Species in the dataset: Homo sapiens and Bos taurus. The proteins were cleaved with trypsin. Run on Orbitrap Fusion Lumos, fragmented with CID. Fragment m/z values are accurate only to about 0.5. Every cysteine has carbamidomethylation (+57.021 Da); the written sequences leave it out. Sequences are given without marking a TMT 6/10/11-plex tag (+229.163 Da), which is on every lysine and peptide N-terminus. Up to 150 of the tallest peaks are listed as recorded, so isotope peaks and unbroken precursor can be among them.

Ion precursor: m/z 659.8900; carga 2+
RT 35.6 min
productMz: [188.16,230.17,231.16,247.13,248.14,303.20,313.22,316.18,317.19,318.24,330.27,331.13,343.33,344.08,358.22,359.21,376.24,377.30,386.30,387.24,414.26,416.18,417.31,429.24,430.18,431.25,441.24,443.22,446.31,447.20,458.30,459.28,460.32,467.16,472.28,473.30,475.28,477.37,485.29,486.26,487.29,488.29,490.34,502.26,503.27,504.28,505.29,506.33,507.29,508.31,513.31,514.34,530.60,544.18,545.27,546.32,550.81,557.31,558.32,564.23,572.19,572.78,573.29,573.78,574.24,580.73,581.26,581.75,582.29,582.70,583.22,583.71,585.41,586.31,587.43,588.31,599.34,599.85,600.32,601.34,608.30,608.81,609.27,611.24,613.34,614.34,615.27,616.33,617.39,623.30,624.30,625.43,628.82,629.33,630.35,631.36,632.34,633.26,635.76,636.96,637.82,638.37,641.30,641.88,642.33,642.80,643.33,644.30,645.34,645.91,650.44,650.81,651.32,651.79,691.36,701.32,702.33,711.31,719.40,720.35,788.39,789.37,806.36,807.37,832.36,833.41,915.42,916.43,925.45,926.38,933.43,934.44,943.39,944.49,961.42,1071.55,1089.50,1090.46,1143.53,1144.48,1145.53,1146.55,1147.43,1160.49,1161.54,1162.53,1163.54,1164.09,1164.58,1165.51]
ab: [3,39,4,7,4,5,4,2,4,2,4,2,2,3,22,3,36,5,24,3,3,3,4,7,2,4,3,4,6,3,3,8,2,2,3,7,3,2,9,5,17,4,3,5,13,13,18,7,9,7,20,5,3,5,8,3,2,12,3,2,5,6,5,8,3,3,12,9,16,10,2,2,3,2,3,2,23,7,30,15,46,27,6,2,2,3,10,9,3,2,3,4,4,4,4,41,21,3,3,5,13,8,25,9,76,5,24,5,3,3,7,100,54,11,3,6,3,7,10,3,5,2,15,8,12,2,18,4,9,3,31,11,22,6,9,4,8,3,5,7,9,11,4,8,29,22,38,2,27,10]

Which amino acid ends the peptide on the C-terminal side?
K (lysine).

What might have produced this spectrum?
SSTLTSHK [near certain]

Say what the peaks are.
650.81: precursor-H2O++
376.24: y1 or a2
600.32: y3
943.39: b7
358.22: y1-H2O
513.31: y2
915.42: y6
505.29: b3
487.29: b3-H2O
582.29: y3-H2O
601.34: y3 13C
806.36: b6
719.40: b5
925.45: b7-H2O
807.37: b6 13C
506.33: b3 13C
944.49: b7 13C
788.39: b6-H2O
514.34: y2 13C
916.43: y6 13C
488.29: b3-H2O 13C
317.19: b1
926.38: b7-H2O 13C
720.35: b5 13C
789.37: b6-H2O 13C

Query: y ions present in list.
y2, y3 and y6.